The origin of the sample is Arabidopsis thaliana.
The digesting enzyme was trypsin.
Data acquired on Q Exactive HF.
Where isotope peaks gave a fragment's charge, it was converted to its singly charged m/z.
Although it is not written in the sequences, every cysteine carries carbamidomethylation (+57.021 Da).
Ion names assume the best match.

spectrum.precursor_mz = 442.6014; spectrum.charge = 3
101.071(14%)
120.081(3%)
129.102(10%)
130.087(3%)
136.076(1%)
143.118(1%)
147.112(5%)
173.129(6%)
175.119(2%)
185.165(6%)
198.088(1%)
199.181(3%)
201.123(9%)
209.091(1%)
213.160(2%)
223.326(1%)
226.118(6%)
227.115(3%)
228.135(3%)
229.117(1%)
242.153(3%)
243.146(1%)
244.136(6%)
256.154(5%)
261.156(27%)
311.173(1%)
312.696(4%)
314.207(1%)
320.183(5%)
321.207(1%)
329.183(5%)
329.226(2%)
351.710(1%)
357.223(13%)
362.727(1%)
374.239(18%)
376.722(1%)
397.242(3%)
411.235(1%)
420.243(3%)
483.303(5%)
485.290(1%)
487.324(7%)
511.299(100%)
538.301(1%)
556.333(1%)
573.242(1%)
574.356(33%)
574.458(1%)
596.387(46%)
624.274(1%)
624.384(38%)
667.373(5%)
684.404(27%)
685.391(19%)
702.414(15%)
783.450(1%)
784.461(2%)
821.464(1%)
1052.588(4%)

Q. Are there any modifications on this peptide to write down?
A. No, nothing to report.

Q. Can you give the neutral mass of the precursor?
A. Using (m/z − 1.00728) × 3, the mass is 1324.782 Da.

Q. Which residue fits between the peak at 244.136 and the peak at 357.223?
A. The gap is 113.087, which matches leucine or isoleucine (L/I), residue mass 113.084.

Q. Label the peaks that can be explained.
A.
- imm(Q), 101.071
- y1-H2O, 129.102
- y1-NH3, 130.087
- y1, 147.112
- int(SL-CO), 173.129
- int(SL), 201.123
- b2-NH3, 227.115
- int(IN), 228.135
- y2-H2O, 243.146
- b2, 244.136
- b5++, 256.154
- y2, 261.156
- int(IQS-H2O), 311.173
- b6++, 312.696
- int(SLI), 314.207
- int(IQS), 329.183
- a3, 329.226
- y6++, 351.710
- b3, 357.223
- y3, 374.239
- b7++, 376.722
- b8-H2O++, 411.235
- b8++, 420.243
- a5, 483.303
- y9++, 485.290
- y4, 487.324
- b5, 511.299
- y5, 574.356
- a6, 596.387
- b6, 624.384
- y6-H2O, 684.404
- y6-NH3, 685.391
- y6, 702.414
- b8-H2O, 821.464

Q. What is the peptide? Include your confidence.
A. SRIPGIQSLINK - very high

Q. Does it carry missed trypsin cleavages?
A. Missed cleavages: 1; C-terminal to R2.

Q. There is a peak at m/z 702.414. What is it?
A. m/z 702.414: y6, the last 6 residues (QSLINK), charge 1+.

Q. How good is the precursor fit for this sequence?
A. The expected m/z is 442.6015, making the error -0.2 ppm.